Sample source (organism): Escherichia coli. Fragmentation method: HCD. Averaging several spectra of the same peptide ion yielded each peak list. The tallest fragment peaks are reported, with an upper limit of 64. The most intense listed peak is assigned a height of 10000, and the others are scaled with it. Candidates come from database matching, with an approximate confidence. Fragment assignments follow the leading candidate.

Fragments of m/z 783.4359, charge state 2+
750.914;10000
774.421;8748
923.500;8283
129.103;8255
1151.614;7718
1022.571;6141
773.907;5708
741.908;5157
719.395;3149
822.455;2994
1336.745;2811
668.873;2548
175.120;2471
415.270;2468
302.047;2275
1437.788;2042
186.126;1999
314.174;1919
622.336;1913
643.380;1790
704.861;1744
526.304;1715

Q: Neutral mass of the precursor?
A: 1564.857 Da, where the mass equals 2 times (m/z − 1.00728).

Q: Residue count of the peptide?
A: Peptide length = 14 residues.

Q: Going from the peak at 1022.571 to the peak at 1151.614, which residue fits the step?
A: The step is 129.043; glutamate (E) has residue mass 129.043 and matches it.

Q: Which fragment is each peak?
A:
ion	m/z
y1	175.120
int GK	186.126
b4	415.270
b5-H2O	526.304
y5	622.336
b6	643.380
y12^2	668.873
y13^2	719.395
y7	822.455
y8	923.500
y9	1022.571
y10	1151.614
y12	1336.745
y13	1437.788

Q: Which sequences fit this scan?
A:
  KTGKEVTSIQFTAR, probability 99%